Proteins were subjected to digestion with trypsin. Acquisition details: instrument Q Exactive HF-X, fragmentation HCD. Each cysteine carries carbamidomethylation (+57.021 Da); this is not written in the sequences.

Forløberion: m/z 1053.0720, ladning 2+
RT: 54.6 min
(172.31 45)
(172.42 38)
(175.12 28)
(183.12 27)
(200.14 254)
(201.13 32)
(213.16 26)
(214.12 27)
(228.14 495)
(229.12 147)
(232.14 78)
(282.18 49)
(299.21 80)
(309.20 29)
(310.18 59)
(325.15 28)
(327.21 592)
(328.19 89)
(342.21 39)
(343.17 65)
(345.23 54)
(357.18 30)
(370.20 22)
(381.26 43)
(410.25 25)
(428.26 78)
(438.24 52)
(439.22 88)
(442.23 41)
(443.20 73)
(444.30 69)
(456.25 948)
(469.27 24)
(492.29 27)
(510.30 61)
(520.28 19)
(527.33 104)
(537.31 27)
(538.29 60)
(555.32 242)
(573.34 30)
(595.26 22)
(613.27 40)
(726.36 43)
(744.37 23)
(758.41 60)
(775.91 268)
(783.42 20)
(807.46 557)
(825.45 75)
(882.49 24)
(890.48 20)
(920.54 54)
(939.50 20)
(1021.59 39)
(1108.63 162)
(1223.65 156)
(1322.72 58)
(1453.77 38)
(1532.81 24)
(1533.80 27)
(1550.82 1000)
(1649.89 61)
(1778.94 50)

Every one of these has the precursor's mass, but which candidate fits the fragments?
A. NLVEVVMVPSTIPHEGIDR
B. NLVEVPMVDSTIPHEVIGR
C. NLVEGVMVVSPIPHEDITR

B, i.e. NLVEVPMVDSTIPHEVIGR. b and y ions that find a matching peak: 12 for A, 24 for B and 8 for C.

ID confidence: 99%
Fragment annotation: 175.12 is y1; 200.14 is a2; 201.13 is int(VE-CO); 213.16 is int(LV); 228.14 is b2; 229.12 is int(VE); 232.14 is y2; 299.21 is a3; 309.20 is b3-H2O; 310.18 is b3-NH3; 327.21 is b3; 328.19 is int(VEV); 342.21 is int(LVE); 345.23 is y3; 428.26 is a4; 438.24 is b4-H2O; 439.22 is b4-NH3; 443.20 is int(PMVD); 444.30 is y4; 456.25 is b4; 527.33 is a5; 537.31 is b5-H2O; 538.29 is b5-NH3; 555.32 is b5; 573.34 is y5; 775.91 is y14^2; 783.42 is b7; 807.46 is y7; 825.45 is y15^2; 882.49 is b8; 920.54 is y8; 939.50 is y17^2; 1021.59 is y9; 1108.63 is y10; 1223.65 is y11; 1322.72 is y12; 1453.77 is y13; 1532.81 is y14-H2O; 1533.80 is y14-NH3; 1550.82 is y14; 1649.89 is y15; 1778.94 is y16